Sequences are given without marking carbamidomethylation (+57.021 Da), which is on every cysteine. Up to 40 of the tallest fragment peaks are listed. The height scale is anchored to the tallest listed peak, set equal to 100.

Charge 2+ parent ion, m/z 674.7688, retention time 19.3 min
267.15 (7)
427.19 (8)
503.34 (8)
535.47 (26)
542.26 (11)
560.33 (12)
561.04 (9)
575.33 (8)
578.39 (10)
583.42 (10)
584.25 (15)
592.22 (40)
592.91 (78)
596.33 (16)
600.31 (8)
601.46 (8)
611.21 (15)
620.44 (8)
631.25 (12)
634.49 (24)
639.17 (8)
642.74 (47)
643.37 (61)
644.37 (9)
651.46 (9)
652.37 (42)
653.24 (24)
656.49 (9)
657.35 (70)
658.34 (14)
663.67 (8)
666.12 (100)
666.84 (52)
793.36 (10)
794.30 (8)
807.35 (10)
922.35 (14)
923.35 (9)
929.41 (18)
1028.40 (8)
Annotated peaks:
y3 427.19
y6 807.35
b2 267.15
b4 542.26
b6 793.36
b7 922.35
b8 2+ 535.47
b9 2+ 592.22
prec-H2O 2+ 666.12
b7 M+1 923.35
Sequence: HEQFHNEM[Oxidation]NF (90%)
Molecular formula: C58H77N17O19S | Mass error: -5.3 ppm | Peptide ends: one end was not made by the enzyme

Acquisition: Synthetic tryptic peptide pools, 1 h LC gradient, Orbitrap Fusion Lumos, DDA with HCD, ion trap CID, ETD fragmentation methods. Sample details: run type: standard; material: synthetic tryptic peptide pool. These are CID spectra. Fragments were measured at unit resolution, so match them within 0.5 m/z. No biological sample was used; the peptides were synthesised.